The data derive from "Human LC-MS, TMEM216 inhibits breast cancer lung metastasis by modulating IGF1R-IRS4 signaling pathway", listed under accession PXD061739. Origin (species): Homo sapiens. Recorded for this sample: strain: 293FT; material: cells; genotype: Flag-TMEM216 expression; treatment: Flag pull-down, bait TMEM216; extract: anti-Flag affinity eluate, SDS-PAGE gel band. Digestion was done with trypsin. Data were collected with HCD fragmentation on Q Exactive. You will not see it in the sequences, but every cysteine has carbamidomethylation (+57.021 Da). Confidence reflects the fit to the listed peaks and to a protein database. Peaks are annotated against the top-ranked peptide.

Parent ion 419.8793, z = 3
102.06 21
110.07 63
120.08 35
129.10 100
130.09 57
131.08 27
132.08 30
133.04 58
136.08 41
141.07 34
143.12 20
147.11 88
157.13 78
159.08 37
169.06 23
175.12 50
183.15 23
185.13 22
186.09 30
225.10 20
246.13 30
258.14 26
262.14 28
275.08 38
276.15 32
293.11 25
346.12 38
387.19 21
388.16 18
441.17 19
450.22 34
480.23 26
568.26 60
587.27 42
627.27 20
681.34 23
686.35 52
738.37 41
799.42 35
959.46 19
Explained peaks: {"110.07": "imm. H", "129.10": "y1-H2O", "130.09": "y1-NH3", "133.04": "imm. C(cam)", "147.11": "y1", "157.13": "a2", "185.13": "b2", "262.14": "y2", "346.12": "ANC internal", "388.16": "NCI internal", "441.17": "HSTD internal", "450.22": "y4", "480.23": "y8++", "587.27": "y5", "686.35": "y6", "799.42": "y7", "959.46": "y8"}
Proposed sequence: IANCIVHSTDK
Probability correct: 99%
Calculated monoisotopic mass: 1256.6183 Da
Error: -1.8 ppm
Bond coverage: 8 of 10
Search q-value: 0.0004
Source protein: Serine/threonine-protein phosphatase 6 regulatory subunit 3 (PPP6R3, Q5H9R7)
Protein positions: 464-474
Taxon: Homo sapiens
Precursor neutral mass: 1256.616 Da